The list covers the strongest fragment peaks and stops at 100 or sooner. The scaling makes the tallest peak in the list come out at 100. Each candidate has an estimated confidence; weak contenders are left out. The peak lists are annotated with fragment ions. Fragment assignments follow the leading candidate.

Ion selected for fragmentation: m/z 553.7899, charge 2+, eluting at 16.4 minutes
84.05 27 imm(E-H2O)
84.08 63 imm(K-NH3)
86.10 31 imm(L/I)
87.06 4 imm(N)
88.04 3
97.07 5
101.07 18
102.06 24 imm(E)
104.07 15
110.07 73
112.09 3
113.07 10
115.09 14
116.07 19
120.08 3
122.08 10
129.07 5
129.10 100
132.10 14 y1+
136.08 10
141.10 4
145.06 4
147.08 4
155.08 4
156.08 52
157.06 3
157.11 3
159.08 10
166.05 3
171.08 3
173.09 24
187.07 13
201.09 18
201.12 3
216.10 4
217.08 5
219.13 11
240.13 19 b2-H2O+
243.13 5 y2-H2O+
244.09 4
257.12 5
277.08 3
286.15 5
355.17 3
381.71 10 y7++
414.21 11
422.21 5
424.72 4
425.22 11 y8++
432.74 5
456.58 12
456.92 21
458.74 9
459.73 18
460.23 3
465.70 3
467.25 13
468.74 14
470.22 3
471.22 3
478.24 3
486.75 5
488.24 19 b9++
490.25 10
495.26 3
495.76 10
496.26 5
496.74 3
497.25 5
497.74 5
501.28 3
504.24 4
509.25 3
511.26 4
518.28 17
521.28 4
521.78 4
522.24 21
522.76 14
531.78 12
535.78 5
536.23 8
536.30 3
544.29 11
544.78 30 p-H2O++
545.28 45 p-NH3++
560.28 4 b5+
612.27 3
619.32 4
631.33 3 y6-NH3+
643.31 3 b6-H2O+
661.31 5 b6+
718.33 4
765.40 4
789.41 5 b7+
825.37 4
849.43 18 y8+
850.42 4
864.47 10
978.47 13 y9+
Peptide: KESNTTKGEL - 99%
Mods: none
Molecular formula: C45H79N13O19
Theoretical neutral mass: 1105.5615 Da
Intensity explained: 31%
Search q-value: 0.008
Observed mass: 1105.565 Da
Residues the ladder does not order: N4-T5, G8-E9

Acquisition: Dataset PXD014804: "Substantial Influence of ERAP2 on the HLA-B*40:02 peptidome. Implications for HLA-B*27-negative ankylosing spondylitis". Sample species: Homo sapiens. The experiment did not involve protease digestion of the sample. Acquisition details: instrument Q Exactive, fragmentation HCD.